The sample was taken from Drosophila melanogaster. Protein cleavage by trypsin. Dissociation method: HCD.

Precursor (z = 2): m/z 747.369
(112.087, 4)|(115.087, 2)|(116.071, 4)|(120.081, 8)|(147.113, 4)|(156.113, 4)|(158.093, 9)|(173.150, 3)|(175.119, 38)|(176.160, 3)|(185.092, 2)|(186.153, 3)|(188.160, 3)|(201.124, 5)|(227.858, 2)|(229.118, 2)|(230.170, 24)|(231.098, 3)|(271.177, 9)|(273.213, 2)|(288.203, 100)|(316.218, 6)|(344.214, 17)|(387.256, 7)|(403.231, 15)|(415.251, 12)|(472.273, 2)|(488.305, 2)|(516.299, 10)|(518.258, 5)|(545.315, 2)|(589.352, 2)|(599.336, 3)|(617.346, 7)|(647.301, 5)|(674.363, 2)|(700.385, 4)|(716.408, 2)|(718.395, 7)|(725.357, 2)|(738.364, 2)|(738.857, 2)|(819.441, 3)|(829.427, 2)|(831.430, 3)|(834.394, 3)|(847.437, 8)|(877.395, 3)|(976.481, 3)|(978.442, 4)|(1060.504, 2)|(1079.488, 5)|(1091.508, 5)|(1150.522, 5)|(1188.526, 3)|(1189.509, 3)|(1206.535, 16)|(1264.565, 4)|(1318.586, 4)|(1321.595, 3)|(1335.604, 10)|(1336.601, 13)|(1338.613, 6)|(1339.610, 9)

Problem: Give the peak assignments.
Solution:
m/z 112.087: R-NH3 immonium
m/z 158.093: y1-NH3
m/z 175.119: y1
m/z 201.124: DL-CO internal
m/z 229.118: DL internal
m/z 230.170: tag ion
m/z 231.098: TE internal
m/z 271.177: y2-NH3
m/z 288.203: y2
m/z 316.218: a1
m/z 344.214: b1
m/z 387.256: a2
m/z 403.231: y3
m/z 415.251: b2
m/z 488.305: a3
m/z 516.299: b3
m/z 518.258: y4
m/z 589.352: a4
m/z 599.336: b4-H2O
m/z 617.346: b4
m/z 647.301: y5
m/z 700.385: b5-H2O
m/z 718.395: b5
m/z 738.364: precursor-H2O²⁺
m/z 738.857: precursor-NH3²⁺
m/z 819.441: a6
m/z 829.427: b6-H2O
m/z 847.437: b6
m/z 877.395: y7
m/z 976.481: b7
m/z 978.442: y8
m/z 1079.488: y9
m/z 1091.508: b8
m/z 1150.522: y10
m/z 1188.526: b9-H2O
m/z 1189.509: b9-NH3
m/z 1206.535: b9

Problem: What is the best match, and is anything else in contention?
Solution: (+229.16)-NATTTEEDDLR
Confidence: 0.99